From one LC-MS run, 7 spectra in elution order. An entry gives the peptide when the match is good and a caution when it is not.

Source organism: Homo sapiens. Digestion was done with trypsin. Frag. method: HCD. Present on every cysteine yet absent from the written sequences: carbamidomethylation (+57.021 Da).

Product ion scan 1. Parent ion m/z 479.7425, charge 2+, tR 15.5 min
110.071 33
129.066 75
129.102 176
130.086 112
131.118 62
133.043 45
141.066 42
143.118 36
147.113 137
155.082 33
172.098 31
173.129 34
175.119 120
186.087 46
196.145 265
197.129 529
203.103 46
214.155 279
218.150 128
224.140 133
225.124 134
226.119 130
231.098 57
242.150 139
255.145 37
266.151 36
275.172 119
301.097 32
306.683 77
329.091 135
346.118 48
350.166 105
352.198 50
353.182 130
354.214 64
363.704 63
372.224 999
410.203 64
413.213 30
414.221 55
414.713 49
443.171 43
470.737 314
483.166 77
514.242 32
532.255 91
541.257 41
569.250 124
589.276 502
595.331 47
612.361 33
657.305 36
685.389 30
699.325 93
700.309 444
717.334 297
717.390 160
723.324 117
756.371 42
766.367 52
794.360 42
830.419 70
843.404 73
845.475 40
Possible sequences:
#1 QLQGCPGAK	confident, 99%
Molecular formula: C39H67N13O13S; Theoretical neutral mass: 957.4702 Da; Intensity explained: 66%; Protein match: SPARC-related modular calcium-binding protein 2 (SMOC2, Q9H3U7); Location: 300-308; Residues the ladder does not order: none
Fragment ions:
m/z 129.066: GA internal
m/z 129.102: y1-18
m/z 130.086: y1-17
m/z 133.043: immonium C(cam)
m/z 147.113: y1
m/z 155.082: PG internal
m/z 186.087: QG internal
m/z 214.155: a2
m/z 218.150: y2
m/z 224.140: b2-18
m/z 225.124: b2-17
m/z 226.119: PGA internal
m/z 242.150: b2
m/z 275.172: y3
m/z 346.118: QGC internal
m/z 352.198: b3-18
m/z 353.182: b3-17
m/z 354.214: y4-18
m/z 372.224: y4
m/z 410.203: b4-17
m/z 443.171: QGCP internal
m/z 470.737: prec-18^2+
m/z 532.255: y5
m/z 569.250: b5-18
m/z 589.276: y6
m/z 700.309: y7-17
m/z 717.334: y7
m/z 723.324: b7-18
m/z 794.360: b8-18
m/z 830.419: y8

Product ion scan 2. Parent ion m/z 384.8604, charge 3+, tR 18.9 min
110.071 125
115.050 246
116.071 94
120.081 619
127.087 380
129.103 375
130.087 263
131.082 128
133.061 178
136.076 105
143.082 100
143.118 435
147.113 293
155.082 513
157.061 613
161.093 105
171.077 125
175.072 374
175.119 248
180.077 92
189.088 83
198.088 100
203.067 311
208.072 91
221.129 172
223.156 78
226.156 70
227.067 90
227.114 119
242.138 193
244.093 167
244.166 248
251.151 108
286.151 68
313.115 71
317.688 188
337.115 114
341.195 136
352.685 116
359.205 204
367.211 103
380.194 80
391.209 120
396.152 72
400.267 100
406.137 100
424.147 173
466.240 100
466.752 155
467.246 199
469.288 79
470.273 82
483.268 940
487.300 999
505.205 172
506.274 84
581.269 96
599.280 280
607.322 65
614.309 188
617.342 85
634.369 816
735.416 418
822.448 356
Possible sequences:
#1 SN(+0.98)QSTFSRPK	confident, 98%
Molecular formula: C48H77N15O18; Theoretical neutral mass: 1151.5571 Da; Intensity explained: 50%; Protein match: Serine/threonine-protein kinase 31 (STK31, Q9BXU1); Location: 247-256; Residues the ladder does not order: S1-N2
Fragment ions:
m/z 120.081: immonium F
m/z 129.103: y1-18
m/z 130.087: y1-17
m/z 147.113: y1
m/z 161.093: ST-28 internal
m/z 171.077: ST-18 internal
m/z 175.072: a2
m/z 189.088: ST internal
m/z 203.067: b2
m/z 226.156: y2-18
m/z 244.093: N(+0.98)Q internal
m/z 244.166: y2
m/z 313.115: b3-18
m/z 317.688: y5^2+
m/z 341.195: SRP internal
m/z 359.205: y6-18^2+
m/z 391.209: FSR internal
m/z 400.267: y3
m/z 466.752: y8-18^2+
m/z 467.246: y8-17^2+
m/z 469.288: y4-18
m/z 470.273: y4-17
m/z 487.300: y4
m/z 617.342: y5-17
m/z 634.369: y5
m/z 735.416: y6
m/z 822.448: y7

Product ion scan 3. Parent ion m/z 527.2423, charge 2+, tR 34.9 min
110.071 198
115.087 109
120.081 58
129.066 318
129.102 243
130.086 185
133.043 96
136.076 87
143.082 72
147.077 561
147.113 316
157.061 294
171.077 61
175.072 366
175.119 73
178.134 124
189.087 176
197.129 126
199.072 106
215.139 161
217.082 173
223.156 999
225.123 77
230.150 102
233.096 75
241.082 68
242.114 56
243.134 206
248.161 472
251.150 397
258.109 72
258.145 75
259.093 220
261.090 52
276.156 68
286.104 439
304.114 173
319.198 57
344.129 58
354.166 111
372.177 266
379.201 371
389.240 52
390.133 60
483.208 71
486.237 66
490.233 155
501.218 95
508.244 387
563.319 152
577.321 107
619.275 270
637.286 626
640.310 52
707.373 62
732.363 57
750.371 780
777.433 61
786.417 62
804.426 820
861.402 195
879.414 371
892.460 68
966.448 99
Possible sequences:
#1 SSELEEMTK	confident, 99%
Molecular formula: C42H72N10O19S; Theoretical neutral mass: 1052.4696 Da; Intensity explained: 64%; Protein match: Synaptonemal complex protein 1 (SYCP1, Q15431); Location: 416-424; Residues the ladder does not order: none
Fragment ions:
m/z 129.102: y1-18
m/z 130.086: y1-17
m/z 147.077: a2
m/z 147.113: y1
m/z 157.061: b2-18
m/z 175.072: b2
m/z 189.087: SE-28 internal
m/z 199.072: SE-18 internal
m/z 215.139: EL-28 internal
m/z 217.082: SE internal
m/z 225.123: EL-18 internal
m/z 230.150: y2-18
m/z 233.096: MT internal
m/z 241.082: EE-18 internal
m/z 243.134: EL internal
m/z 248.161: y2
m/z 259.093: EE internal
m/z 261.090: EM internal
m/z 286.104: b3-18
m/z 304.114: b3
m/z 354.166: ELE-18 internal
m/z 372.177: ELE internal
m/z 379.201: y3
m/z 390.133: EEM internal
m/z 490.233: y4-18
m/z 501.218: ELEE internal
m/z 508.244: y4
m/z 619.275: y5-18
m/z 637.286: y5
m/z 732.363: y6-18
m/z 750.371: y6
m/z 861.402: y7-18
m/z 879.414: y7
m/z 966.448: y8

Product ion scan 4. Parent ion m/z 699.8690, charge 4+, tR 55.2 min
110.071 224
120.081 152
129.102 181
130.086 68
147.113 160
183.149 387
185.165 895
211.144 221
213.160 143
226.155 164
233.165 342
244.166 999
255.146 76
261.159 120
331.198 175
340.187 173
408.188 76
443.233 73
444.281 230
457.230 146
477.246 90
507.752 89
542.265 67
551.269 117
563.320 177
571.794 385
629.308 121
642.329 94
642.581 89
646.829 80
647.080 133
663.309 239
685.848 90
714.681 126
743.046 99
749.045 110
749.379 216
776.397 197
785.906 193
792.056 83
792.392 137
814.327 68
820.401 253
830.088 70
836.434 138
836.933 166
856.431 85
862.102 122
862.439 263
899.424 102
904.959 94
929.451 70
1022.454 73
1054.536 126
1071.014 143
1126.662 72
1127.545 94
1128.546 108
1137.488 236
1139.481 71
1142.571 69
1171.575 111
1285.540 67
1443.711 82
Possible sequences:
#1 LVPLEHGEIHTSLIN(+0.98)GRPSADDLSPK	confident, 99%
Molecular formula: C122H198N34O41; Theoretical neutral mass: 2795.4454 Da; Intensity explained: 66%; Protein match: Laminin subunit alpha-1 (LAMA1, P25391); Location: 189-214; Residues the ladder does not order: L1-V2, P3-L4, G7-I9, S12-L13, G16-R17, P18-D22
Fragment ions:
m/z 110.071: immonium H
m/z 129.102: y1-18
m/z 130.086: y1-17
m/z 147.113: y1
m/z 183.149: PL-28 internal
m/z 185.165: a2
m/z 211.144: PL internal
m/z 213.160: b2
m/z 226.155: y2-18
m/z 244.166: y2
m/z 331.198: y3
m/z 340.187: PLE internal
m/z 408.188: y8-17^2+
m/z 444.281: y4
m/z 477.246: PLEH internal
m/z 571.794: y11^2+
m/z 629.308: y12^2+
m/z 646.829: y24^4+
m/z 647.080: y24^4+ iso1
m/z 663.309: PLEHGE internal
m/z 685.848: y13^2+
m/z 749.045: y21^3+
m/z 749.379: y21^3+ iso1
m/z 785.906: y15^2+
m/z 792.056: y22^3+
m/z 792.392: y22^3+ iso1
m/z 836.434: y16^2+
m/z 836.933: y16^2+ iso1
m/z 862.102: y24^3+
m/z 862.439: y24^3+ iso1
m/z 904.959: y17^2+
m/z 929.451: y9
m/z 1054.536: y20^2+
m/z 1142.571: y11

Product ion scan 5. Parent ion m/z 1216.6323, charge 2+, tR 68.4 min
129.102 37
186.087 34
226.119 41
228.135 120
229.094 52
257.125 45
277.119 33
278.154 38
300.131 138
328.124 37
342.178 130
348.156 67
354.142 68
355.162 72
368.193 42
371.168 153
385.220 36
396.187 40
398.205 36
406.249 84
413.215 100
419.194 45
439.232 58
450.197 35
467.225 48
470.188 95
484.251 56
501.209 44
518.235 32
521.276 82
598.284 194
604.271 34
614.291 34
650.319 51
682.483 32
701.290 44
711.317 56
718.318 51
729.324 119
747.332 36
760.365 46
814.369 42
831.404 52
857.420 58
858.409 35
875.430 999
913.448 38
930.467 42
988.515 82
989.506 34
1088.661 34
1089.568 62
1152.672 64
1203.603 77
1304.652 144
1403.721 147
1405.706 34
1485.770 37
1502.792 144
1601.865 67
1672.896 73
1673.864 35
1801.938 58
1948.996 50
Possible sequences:
#1 INNAAFEAVVVTNTIPQEDKMK	confident, 98%
Molecular formula: C106H174N28O35S; Theoretical neutral mass: 2431.2417 Da; Intensity explained: 84%; Protein match: Ribose-phosphate pyrophosphokinase 2 (PRPS2, P11908); Location: 261-282; Residues the ladder does not order: I1-N2, P16-Q17, M21-K22
Fragment ions:
m/z 129.102: y1-18
m/z 186.087: NA internal
m/z 226.119: PQ internal
m/z 228.135: b2
m/z 229.094: NN internal
m/z 257.125: NAA internal
m/z 277.119: FE internal
m/z 278.154: y2
m/z 300.131: NNA internal
m/z 342.178: b3
m/z 348.156: AFE internal
m/z 355.162: PQE internal
m/z 371.168: NNAA internal
m/z 385.220: a4
m/z 396.187: b4-17
m/z 406.249: y3
m/z 413.215: b4
m/z 419.194: AAFE internal
m/z 467.225: b5-17
m/z 470.188: PQED internal
m/z 484.251: b5
m/z 521.276: y4
m/z 598.284: PQEDK internal
m/z 614.291: b6-17
m/z 650.319: y5
m/z 729.324: PQEDKM internal
m/z 760.365: b7
m/z 814.369: b8-17
m/z 831.404: b8
m/z 857.420: y7-18
m/z 858.409: y7-17
m/z 875.430: y7
m/z 913.448: b9-17
m/z 930.467: b9
m/z 988.515: y8
m/z 1089.568: y9
m/z 1203.603: y10
m/z 1304.652: y11
m/z 1403.721: y12
m/z 1485.770: y13-17
m/z 1502.792: y13
m/z 1601.865: y14
m/z 1672.896: y15
m/z 1801.938: y16
m/z 1948.996: y17

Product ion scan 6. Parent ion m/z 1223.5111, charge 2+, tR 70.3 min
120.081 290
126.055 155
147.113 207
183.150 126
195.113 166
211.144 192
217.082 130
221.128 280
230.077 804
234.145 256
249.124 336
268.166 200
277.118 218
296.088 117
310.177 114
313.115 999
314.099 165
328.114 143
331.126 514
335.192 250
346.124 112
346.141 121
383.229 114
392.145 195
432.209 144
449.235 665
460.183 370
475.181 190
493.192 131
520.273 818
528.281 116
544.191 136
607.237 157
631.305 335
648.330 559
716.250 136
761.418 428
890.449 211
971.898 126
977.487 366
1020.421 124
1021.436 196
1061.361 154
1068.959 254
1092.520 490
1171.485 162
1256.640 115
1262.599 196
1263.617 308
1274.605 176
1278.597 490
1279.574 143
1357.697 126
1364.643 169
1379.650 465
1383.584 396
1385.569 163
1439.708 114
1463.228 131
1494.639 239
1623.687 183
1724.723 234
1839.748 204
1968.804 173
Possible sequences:
#1 NDTFEDTEDTWDSELQANTSK	confident, 99%
Molecular formula: C101H148N26O45; Theoretical neutral mass: 2445.0092 Da; Intensity explained: 64%; Protein match: Very large A-kinase anchor protein (CRYBG3, Q68DQ2); Location: 1322-1342; Residues the ladder does not order: N1-D2, F4-E5, D6-D9
Fragment ions:
m/z 120.081: immonium F
m/z 147.113: y1
m/z 217.082: DT internal
m/z 221.128: TF-28 internal
m/z 230.077: b2
m/z 234.145: y2
m/z 249.124: TF internal
m/z 277.118: FE internal
m/z 313.115: b3-18
m/z 314.099: b3-17
m/z 328.114: EDT-18 internal
m/z 331.126: b3
m/z 335.192: y3
m/z 346.124: EDT internal
m/z 392.145: FED internal
m/z 432.209: y4-17
m/z 449.235: y4
m/z 460.183: b4-18
m/z 493.192: DTFE internal
m/z 520.273: y5
m/z 607.237: b5
m/z 631.305: y6-17
m/z 648.330: y6
m/z 761.418: y7
m/z 890.449: y8
m/z 977.487: y9
m/z 1092.520: y10
m/z 1278.597: y11
m/z 1379.650: y12

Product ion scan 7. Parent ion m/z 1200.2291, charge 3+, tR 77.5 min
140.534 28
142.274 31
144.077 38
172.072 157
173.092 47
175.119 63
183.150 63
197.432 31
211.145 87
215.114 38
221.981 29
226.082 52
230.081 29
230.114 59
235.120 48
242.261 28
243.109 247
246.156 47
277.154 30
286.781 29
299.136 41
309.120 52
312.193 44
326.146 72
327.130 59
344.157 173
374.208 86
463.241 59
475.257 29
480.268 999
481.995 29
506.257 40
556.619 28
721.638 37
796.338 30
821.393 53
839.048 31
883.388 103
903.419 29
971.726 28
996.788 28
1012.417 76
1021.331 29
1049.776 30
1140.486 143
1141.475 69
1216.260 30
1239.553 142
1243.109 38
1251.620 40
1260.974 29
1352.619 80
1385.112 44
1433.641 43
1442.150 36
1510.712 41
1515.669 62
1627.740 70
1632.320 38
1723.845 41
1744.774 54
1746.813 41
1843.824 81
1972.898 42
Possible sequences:
#1 NGATPLYLACQ(+0.98)EGHLEVTQYLVQECGADPHAR	tentative, 60%
#2 NGATPLYLACQEGHLEVTQ(+0.98)YLVQECGADPHAR	doubtful, 25%
The doubt is over which residue is modified.
Protein match: Espin (ESPN, B1AK53); Location: 171-202
Fragment ions for the leading candidate:
m/z 144.077: a2
m/z 172.072: b2
m/z 173.092: AT internal
m/z 175.119: y1
m/z 183.150: PL-28 internal
m/z 211.145: PL internal
m/z 215.114: a3
m/z 226.082: b3-17
m/z 230.114: TQ internal
m/z 235.120: PH internal
m/z 243.109: b3
m/z 246.156: y2
m/z 277.154: LY internal
m/z 312.193: TPL internal
m/z 326.146: b4-18
m/z 327.130: b4-17
m/z 344.157: b4
m/z 374.208: PLY internal
m/z 463.241: y4-17
m/z 475.257: TPLY internal
m/z 480.268: y4
m/z 506.257: TQYL internal
m/z 883.388: y8
m/z 1012.417: y9
m/z 1140.486: y10
m/z 1239.553: y11
m/z 1385.112: y24^2+